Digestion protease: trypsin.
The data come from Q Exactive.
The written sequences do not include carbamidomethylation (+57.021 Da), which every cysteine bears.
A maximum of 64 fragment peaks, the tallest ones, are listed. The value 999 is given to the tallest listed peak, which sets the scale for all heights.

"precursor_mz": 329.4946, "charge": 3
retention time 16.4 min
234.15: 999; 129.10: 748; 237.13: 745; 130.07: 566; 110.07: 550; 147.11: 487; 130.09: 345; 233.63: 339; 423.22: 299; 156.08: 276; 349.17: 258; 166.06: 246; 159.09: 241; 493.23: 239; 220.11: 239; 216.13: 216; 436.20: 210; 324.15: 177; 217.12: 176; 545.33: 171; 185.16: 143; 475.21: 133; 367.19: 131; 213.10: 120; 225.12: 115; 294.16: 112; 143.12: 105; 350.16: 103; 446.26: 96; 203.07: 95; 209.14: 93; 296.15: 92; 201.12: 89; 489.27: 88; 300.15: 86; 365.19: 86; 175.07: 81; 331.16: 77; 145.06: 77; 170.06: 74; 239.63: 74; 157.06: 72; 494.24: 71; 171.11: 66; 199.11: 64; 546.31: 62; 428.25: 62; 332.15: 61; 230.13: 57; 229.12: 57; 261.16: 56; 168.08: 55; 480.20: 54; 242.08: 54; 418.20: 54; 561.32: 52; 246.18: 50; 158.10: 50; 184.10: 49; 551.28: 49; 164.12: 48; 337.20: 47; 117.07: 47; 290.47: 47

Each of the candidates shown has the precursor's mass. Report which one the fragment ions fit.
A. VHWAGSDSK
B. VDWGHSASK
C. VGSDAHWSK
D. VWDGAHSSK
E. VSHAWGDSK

Answer: A, VHWAGSDSK.

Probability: 99%
Ions assigned: 147.11 [y1 +K]; 234.15 [y2 +S]; 349.17 [y3 +D]; 436.20 [y4 +S]; 493.23 [y5 +G]; 237.13 [b2 +VH]; 423.22 [b3 +W]; 551.28 [b5 +AG]; 129.10 [y1-H2O]; 130.09 [y1-NH3]; 216.13 [y2-H2O]; 217.12 [y2-NH3]; 331.16 [y3-H2O]; 418.20 [y4-H2O]; 475.21 [y5-H2O]; 209.14 [a2]; 117.07 [int GS-CO]; 145.06 [int GS]; 175.07 [int SD-CO]; 203.07 [int SD]; 296.15 [int HW-CO]; 324.15 [int HW]; 110.07 [imm. H]; 159.09 [imm. W]